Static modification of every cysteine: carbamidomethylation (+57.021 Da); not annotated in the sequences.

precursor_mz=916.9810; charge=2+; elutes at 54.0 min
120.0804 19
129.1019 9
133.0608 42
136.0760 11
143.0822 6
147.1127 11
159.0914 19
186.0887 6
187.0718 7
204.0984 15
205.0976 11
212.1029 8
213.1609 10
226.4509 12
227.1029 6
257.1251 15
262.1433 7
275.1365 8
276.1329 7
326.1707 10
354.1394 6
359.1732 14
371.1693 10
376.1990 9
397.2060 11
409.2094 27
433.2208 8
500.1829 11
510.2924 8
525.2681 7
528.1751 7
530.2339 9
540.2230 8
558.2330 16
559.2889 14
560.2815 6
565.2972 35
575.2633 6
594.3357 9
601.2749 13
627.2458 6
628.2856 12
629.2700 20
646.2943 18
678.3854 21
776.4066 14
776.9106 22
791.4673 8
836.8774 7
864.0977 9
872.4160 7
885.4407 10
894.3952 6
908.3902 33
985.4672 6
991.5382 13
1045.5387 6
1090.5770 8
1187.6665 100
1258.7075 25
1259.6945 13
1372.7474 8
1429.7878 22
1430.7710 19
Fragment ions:
  147.11 y1
  262.14 y2
  409.21 y3
  565.30 y5
  678.39 y6
  791.47 y7
  991.54 y9
  1187.67 y11
  594.34 y11^2
  1258.71 y12
  1372.75 y13
  1429.79 y14
  205.10 b2
  276.13 b3
  575.26 b7
  646.29 b8
  129.10 y1-H2O
  558.23 b7-NH3
  628.29 b8-H2O
  629.27 b8-NH3
  186.09 int NA
  257.13 int GAGA
  326.17 int PVE
  397.21 int APVE
  510.29 int PVEAL
  120.08 imm(F)
Proposed peptides:
1. FGAGAGNAPVEALIGVFDK, 99%
Modified residues: none | Precursor mass error: +0.3 ppm | Cleavages seen: 13 of 18 | Neutral mass: 1831.947 Da | Order not fixed by the main ion series: F1-G2, G4-A5, P9-V10, E11-A12, G15-V16

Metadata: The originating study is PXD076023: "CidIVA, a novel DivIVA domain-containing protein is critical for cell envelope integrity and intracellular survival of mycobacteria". Recorded for this sample: organism: Mycobacterium smegmatis; material: cell lysate immunoprecipitate; treatment: anti-FLAG pull-down; time: 12 h growth. Digested with trypsin. Instrument used: orbitrap. Fragmentation used: HCD.